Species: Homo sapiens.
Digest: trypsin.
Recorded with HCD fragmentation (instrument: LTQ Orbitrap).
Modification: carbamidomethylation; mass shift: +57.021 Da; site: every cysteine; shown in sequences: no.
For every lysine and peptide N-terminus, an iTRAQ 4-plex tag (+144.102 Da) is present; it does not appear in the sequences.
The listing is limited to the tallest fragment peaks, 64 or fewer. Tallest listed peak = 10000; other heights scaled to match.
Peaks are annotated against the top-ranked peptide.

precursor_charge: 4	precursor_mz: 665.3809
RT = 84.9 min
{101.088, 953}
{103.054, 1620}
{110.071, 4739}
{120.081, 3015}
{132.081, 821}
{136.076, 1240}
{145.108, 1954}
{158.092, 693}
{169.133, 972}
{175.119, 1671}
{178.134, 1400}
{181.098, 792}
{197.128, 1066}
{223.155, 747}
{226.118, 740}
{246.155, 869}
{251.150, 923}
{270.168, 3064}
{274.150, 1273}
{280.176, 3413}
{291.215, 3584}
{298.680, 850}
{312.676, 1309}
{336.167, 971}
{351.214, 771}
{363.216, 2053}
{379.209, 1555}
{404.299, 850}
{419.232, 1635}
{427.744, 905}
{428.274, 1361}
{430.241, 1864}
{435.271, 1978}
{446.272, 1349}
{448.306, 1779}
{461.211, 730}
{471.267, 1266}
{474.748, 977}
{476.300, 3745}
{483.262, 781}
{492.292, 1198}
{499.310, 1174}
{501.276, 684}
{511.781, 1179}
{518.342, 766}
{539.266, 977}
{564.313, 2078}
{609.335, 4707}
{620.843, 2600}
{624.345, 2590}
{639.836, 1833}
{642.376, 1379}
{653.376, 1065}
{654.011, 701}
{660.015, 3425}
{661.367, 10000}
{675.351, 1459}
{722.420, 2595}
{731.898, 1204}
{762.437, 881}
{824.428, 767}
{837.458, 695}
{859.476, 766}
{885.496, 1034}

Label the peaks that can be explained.
175.12 y1 +R
246.16 y2 +A
446.27 y4 +LS
609.34 y5 +Y
722.42 y6 +I
859.48 y7 +H
430.24 y7 2+
620.84 y11 2+
762.44 y14 2+ +LGL
363.22 b2 +FA
476.30 b3 +L
885.50 b7
511.78 b8 2+ +H
653.38 b11 2+ +ILG
158.09 y1-NH3
642.38 b5-H2O
448.31 a3
379.21 QHI internal
492.29 QHIL internal
110.07 imm(H)
120.08 imm(F)
136.08 imm(Y)
145.11 intact tag

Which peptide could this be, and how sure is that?
FALPSPQHILGLPVGQHIYLSAR
Confidence: 99%
Alternative assignments: none in contention

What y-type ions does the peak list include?
y1, y2, y4, y5, y6, y7, y11 and y14.

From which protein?
NADH-cytochrome b5 reductase 3 (CYB5R3, P00387), residues 62 to 84.

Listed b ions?
b2, b3, b7, b8 and b11.

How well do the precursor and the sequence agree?
Error in ppm: +0.7 (calculated m/z 665.3805).